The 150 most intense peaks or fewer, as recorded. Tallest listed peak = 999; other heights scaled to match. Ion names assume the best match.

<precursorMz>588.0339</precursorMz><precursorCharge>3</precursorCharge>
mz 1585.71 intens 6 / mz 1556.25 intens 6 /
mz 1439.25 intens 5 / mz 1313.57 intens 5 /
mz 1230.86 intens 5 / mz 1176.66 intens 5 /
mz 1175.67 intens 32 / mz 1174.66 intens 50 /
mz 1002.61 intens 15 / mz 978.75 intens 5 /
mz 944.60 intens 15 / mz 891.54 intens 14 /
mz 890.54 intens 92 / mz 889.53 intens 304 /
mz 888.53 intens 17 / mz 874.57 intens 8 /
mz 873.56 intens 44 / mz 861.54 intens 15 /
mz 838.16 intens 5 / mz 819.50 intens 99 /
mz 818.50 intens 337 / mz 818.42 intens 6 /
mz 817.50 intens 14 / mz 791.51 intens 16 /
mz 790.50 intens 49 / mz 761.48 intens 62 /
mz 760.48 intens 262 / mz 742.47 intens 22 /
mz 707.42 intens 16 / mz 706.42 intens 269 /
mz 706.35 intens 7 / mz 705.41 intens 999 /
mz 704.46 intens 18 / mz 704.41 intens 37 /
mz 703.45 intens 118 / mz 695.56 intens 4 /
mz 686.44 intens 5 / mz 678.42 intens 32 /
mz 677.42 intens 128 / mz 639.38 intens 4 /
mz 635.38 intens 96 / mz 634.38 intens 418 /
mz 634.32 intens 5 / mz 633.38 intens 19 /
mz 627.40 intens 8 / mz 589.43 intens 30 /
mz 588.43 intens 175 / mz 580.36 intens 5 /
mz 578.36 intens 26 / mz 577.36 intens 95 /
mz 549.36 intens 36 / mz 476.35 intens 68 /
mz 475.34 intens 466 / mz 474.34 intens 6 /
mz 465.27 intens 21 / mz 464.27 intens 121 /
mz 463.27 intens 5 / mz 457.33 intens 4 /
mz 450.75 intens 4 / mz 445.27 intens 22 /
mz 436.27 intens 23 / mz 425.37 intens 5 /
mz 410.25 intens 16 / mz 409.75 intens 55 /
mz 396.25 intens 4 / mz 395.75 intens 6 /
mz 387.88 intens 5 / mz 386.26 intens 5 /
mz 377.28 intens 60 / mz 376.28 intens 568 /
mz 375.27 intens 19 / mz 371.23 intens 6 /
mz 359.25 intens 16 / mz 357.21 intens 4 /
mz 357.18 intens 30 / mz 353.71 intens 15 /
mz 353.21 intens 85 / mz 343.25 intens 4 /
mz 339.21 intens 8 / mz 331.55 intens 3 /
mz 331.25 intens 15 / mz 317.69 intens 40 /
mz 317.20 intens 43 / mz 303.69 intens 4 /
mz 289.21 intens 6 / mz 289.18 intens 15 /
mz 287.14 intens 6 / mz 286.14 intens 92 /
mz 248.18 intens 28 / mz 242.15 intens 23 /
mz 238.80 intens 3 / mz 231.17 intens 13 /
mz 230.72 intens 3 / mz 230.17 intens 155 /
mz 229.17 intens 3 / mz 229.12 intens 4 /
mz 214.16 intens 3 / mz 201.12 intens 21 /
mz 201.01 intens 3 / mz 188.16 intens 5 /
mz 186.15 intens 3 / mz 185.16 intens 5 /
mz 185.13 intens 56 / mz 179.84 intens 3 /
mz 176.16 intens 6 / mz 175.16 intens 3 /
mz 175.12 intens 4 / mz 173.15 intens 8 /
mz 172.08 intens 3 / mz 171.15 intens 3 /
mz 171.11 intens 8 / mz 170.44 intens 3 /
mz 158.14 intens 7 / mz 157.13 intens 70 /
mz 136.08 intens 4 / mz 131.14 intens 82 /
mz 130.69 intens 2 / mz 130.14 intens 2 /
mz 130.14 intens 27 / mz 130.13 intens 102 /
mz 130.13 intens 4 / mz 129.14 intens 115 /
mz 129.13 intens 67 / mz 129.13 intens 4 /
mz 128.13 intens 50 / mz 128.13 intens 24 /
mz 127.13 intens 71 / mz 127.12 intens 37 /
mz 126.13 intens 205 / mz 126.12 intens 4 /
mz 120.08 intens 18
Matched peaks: 376.28: y1+, 475.34: y2+, 703.45: y4+, 760.48: y5+, 873.56: y6+, 944.60: y7+, 317.20: b1+, 464.27: b2+, 577.36: b3+, 634.38: b4+, 705.41: b5+, 818.50: b6+, 889.53: b7+, 1002.61: b8+, 1174.66: b10+, 359.25: y1-NH3+, 457.33: y2-H2O+, 742.47: y5-H2O+, 289.21: a1+, 436.27: a2+, 549.36: a3+, 677.42: a5+, 790.50: a6+, 861.54: a7+, 157.13: int(AI-CO), 171.11: int(IG), 185.13: int(AI), 201.12: int(DL-CO), 229.12: int(DL), 242.15: int(IGA), 286.14: int(IGD), 357.18: int(AIGD), 120.08: F immonium, 230.17: intact tag, 126.12: tag reporter, 126.13: tag reporter, 127.12: tag reporter, 127.13: tag reporter, 128.13: tag reporter, 128.13: tag reporter, 129.13: tag reporter, 129.13: tag reporter, 129.14: tag reporter, 130.13: tag reporter, 130.13: tag reporter, 130.14: tag reporter, 130.14: tag reporter, 131.14: tag reporter, 158.14: int(AI-CO) isotope, 231.17: intact tag isotope, 287.14: int(IGD) isotope, 377.28: y1+ isotope, 465.27: b2+ isotope, 476.35: y2+ isotope, 578.36: b3+ isotope, 635.38: b4+ isotope, 678.42: a5+ isotope, 704.46: y4+ isotope, 706.42: b5+ isotope, 707.42: b5+ 2nd isotope, 761.48: y5+ isotope, 791.51: a6+ isotope, 819.50: b6+ isotope, 874.57: y6+ isotope, 890.54: b7+ isotope, 891.54: b7+ 2nd isotope, 1175.67: b10+ isotope, 1176.66: b10+ 2nd isotope
Ranking:
* [+229.1629]-SFIGAIAIGDLVK[+229.1629] - very high
Calculated monoisotopic mass: 1761.0806 Da
Precursor error: -0.4 ppm
Matched intensity: 89%
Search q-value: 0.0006
Protein: T-complex protein 1 subunit beta (CCT2, P78371)
Residues: 28-40
Observed mass: 1761.080 Da
Residues the ladder does not order: none

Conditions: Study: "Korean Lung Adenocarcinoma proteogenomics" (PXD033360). Organism(s): Homo sapiens. Sample details: material: lung tissue; clinical group: never-smoker lung adenocarcinoma without EGFR or ALK alteration; extract: tryptic peptides, high-pH reversed-phase fraction, global proteome; fraction: 1. The peptides result from digestion with trypsin. Note that the data were acquired on Q Exactive with HCD fragmentation.